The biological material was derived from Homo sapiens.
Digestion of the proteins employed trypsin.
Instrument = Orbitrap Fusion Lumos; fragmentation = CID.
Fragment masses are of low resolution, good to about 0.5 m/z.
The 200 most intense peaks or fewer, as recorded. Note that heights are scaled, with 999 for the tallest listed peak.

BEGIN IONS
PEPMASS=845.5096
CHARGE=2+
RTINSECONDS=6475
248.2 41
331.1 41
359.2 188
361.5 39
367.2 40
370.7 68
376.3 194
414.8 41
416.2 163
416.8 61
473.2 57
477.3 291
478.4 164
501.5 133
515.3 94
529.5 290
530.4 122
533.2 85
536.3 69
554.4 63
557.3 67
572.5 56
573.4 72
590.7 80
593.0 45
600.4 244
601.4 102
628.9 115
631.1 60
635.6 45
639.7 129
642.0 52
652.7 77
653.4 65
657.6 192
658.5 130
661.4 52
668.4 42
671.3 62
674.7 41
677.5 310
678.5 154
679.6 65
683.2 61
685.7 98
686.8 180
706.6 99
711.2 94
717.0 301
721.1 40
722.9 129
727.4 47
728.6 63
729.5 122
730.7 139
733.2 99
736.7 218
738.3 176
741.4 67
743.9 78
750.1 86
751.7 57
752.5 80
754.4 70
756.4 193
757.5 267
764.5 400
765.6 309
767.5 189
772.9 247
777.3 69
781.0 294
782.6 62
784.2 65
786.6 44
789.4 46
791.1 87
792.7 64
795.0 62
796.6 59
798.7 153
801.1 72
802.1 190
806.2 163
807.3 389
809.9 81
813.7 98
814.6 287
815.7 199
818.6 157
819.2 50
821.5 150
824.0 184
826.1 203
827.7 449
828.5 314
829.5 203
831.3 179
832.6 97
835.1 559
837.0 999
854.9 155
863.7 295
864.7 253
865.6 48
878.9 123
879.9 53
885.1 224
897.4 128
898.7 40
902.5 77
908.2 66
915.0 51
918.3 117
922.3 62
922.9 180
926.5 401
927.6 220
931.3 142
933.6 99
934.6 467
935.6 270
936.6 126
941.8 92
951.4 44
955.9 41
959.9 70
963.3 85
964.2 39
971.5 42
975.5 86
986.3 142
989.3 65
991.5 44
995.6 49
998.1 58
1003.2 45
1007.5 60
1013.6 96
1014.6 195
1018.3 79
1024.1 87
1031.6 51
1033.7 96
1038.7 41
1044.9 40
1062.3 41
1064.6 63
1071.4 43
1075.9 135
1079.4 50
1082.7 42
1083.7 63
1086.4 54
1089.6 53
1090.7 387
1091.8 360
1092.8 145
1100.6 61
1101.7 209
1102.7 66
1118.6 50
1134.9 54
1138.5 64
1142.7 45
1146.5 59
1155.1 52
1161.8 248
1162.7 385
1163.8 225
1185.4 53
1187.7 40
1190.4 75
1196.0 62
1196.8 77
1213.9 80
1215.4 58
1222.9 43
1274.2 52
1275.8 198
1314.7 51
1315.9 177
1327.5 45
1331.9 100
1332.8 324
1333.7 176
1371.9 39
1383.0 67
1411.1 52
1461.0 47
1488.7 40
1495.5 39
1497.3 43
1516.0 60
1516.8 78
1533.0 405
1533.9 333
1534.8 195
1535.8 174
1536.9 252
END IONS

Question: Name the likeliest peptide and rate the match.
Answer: (tmt)-EGIAGVAVSSITK(tmt)
Confidence in the match: 99%

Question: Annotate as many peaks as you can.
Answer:
376.3	y1
477.3	y2
677.5	y4
764.5	y5
863.7	y6
934.6	y7
1033.7	y8
1090.7	y9
1161.8	y10
1331.9	y12
359.2	b1
416.2	b2
600.4	b4
756.4	b6
827.7	b7
926.5	b8
1013.6	b9
1100.6	b10
1314.7	b12
573.4	y3-NH3
995.6	b9-H2O
1082.7	b10-H2O
501.5	a3
657.6	b5 or y12-H2O²⁺
601.4	b4 isotope
678.5	y4 isotope
927.6	b8 isotope
935.6	y7 isotope

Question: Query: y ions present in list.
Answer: y1, y2, y4, y5, y6, y7, y8, y9, y10 and y12.

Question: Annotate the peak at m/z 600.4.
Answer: The peak at m/z 600.4 is b4: the first 4 residues (EGIA), charge 1+.